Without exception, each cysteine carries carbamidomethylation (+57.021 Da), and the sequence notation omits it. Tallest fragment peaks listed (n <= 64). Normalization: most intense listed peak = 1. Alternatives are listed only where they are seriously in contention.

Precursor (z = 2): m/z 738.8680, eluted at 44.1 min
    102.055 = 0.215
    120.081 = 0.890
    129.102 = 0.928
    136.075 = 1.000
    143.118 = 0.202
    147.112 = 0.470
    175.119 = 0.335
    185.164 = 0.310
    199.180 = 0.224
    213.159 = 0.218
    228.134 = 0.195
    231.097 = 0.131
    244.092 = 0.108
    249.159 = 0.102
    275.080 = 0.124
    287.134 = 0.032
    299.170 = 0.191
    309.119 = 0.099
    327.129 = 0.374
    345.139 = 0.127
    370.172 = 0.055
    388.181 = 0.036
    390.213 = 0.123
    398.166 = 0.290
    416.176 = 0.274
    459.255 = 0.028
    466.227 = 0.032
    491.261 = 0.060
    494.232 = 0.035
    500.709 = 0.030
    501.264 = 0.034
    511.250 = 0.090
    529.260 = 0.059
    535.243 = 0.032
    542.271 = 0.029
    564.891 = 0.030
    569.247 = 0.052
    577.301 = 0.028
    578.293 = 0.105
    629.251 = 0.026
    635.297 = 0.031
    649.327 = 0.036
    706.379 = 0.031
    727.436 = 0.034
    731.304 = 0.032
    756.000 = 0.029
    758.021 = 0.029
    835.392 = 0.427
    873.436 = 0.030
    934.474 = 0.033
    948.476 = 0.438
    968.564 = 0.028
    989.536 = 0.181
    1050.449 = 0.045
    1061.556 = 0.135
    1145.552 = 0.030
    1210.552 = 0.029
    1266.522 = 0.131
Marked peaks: 102.06: a1, 129.10: y1-18, 147.11: y1, 231.10: b2, 287.13: int(TNA), 299.17: int(NAI), 327.13: b3-18, 345.14: b3, 388.18: a4, 390.21: y3, 398.17: b4-18, 416.18: b4, 466.23: y9-17^2, 491.26: y4, 501.26: a5, 511.25: b5-18, 529.26: b5, 578.29: y5, 649.33: y6, 835.39: y8, 948.48: y9, 1061.56: y10
Ranked matches:
* ETNAIIGEASTWGK (confidence 99%)
PTMs: none
Molecular formula: C64H101N17O23
Theoretical neutral mass: 1475.7256 Da
Error: -2.8 ppm
Backbone bonds with an ion: 10 of 13
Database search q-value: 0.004
Protein: VWFD domain-containing protein (A0A8C2NQE2)
Species: Capra hircus
Measured neutral mass: 1475.721 Da
Cleavage: one end was not made by the enzyme
Stretches of unproven order: E1-T2, G7-E8, W12-G13

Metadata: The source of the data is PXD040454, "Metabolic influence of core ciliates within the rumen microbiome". The sample material stems from Capra hircus. Sample conditions: material: rumen fluid. Proteins were proteolysed with trypsin. The experiment used Q Exactive HF as its mass spectrometer.